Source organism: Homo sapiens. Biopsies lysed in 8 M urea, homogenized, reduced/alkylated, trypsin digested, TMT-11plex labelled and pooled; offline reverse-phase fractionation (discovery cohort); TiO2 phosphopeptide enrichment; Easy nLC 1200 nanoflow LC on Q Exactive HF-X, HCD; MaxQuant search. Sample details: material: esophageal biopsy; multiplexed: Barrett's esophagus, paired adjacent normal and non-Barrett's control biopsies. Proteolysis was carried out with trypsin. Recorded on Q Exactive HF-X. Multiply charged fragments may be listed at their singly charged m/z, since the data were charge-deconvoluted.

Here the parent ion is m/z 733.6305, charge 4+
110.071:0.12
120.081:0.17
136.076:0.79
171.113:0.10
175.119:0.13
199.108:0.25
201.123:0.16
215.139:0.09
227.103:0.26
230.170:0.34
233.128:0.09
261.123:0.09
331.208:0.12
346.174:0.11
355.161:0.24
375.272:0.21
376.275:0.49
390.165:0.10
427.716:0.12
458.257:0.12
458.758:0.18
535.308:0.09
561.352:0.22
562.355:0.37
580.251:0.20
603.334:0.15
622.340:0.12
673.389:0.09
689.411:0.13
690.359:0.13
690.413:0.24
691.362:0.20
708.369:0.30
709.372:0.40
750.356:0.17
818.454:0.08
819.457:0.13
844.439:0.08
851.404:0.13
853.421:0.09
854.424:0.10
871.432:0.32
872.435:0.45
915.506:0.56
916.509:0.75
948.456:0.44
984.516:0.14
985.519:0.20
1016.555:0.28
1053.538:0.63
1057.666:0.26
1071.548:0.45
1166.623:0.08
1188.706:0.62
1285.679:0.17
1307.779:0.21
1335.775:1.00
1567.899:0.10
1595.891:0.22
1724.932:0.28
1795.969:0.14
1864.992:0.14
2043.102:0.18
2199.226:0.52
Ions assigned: y1 +R 175.119, y5 580.251, y7 +GI 750.356, y8 +T 851.404, y9 +P 948.456, b5 1057.666, b6 +M 1188.706, b7 +F 1335.775, b9 +PY 1595.891, b10 +E 1724.932, b11 +A 1795.969, b12-H2O 1864.992, a7 1307.779, a9 1567.899, int(PYE) 390.165, Imm-F 120.081, Imm-Y 136.076, intact tag 230.170
Peptide: [+229.1629]-DILK[+229.1629]EMFPYEASTPTGISASC[+57.0215]R (confident, 99%)
PTMs: a TMT 6/10/11-plex tag on the N-terminus, a TMT 6/10/11-plex tag on K4 and carbamidomethylation on C21 | Elemental formula: C123[13C]8H209N29[15N]2O40S2 | Monoisotopic mass: 2930.4924 Da | Cleavages seen: 11 of 21 | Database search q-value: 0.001 | From protein: Lamina-associated polypeptide 2, isoforms beta/gamma (TMPO, P42167) | Protein positions: 343-364 | Organism: Homo sapiens | Observed mass: 2930.493 Da